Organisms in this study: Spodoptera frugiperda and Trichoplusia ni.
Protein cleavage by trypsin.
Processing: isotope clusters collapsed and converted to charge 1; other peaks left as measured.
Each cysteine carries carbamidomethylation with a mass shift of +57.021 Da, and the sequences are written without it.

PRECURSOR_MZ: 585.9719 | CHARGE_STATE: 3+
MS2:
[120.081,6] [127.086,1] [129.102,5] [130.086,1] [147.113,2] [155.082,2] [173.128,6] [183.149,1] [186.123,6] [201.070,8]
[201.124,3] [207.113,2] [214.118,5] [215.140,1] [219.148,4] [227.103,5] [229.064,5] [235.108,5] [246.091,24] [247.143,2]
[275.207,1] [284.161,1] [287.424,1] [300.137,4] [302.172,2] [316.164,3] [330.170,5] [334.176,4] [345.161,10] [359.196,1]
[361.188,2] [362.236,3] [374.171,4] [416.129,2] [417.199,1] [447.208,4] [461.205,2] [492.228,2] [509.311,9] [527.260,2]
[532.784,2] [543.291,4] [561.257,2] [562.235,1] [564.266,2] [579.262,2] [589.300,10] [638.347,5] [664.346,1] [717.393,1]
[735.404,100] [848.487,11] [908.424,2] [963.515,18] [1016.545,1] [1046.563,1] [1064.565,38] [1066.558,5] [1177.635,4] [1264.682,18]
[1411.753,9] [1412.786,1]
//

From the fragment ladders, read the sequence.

The precursor appears at m/z 585.9719 with charge 3+; its neutral mass is 1754.894 Da.

y fragments, read from the C-terminus, starting with one water and one proton (19.018):
y1 147.113: +128.095 = K
y2 275.207: +128.094 = K
y3 362.236: +87.029 = S
y4 509.311: +147.075 = F
y5 638.347: +129.036 = E
y6 735.404: +97.057 = P
y7 848.487: +113.083 = L/I
y8 963.515: +115.028 = D
y9 1064.565: +101.050 = T
y10 1177.635: +113.070 = L/I
y11 1264.682: +87.047 = S
y12 1411.753: +147.071 = F
End of the y ladder to MH+: 344.15 = a stretch of undetermined residues

b ladder (N-terminus first), start = proton (1.007):
b2 246.091: +245.084 = possibly M + N
b3 345.161: +99.070 = V
b4 492.228: +147.067 = F
b5 579.262: +87.034 = S
b(n) 908.424: +329.162 = a stretch of undetermined residues

These steps get as far as [245.084]VFSLTDLPEFSKK, leaving the gaps open. Mass does not tell L from I, so L stands for either.

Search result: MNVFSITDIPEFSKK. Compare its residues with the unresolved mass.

- MN: calculated 245.083, observed 245.084
Total: 1754.891 Da calculated, 1754.894 Da from the precursor.

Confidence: near certain, 99%
Explained peaks: 120.081 [imm F], 129.102 [y1-H2O], 130.086 [y1-NH3], 147.113 [y1], 173.128 [internal-SI-CO], 186.123 [internal-NV-CO], 201.124 [internal-SI], 207.113 [internal-FS-CO], 214.118 [internal-NV], 215.140 [internal-IT], 219.148 [internal-VF-CO], 227.103 [internal-PE], 229.064 [b2-NH3], 235.108 [internal-FS], 246.091 [b2], 247.143 [internal-VF], 275.207 [y2], 284.161 [internal-SIT-H2O], 302.172 [internal-SIT], 316.164 [internal-VFS-H2O], 334.176 [internal-VFS], 345.161 [b3], 359.196 [y6-H2O++], 361.188 [internal-NVF], 362.236 [y3], 374.171 [internal-PEF], 417.199 [internal-SITD], 461.205 [internal-PEFS], 492.228 [b4], 509.311 [y4], 532.784 [y9++], 561.257 [b5-H2O], 562.235 [b5-NH3], 579.262 [b5], 589.300 [internal-PEFSK], 638.347 [y5], 717.393 [y6-H2O], 735.404 [y6], 848.487 [y7], 908.424 [b8], 963.515 [y8], 1046.563 [y9-H2O], 1064.565 [y9], 1177.635 [y10], 1264.682 [y11], 1411.753 [y12]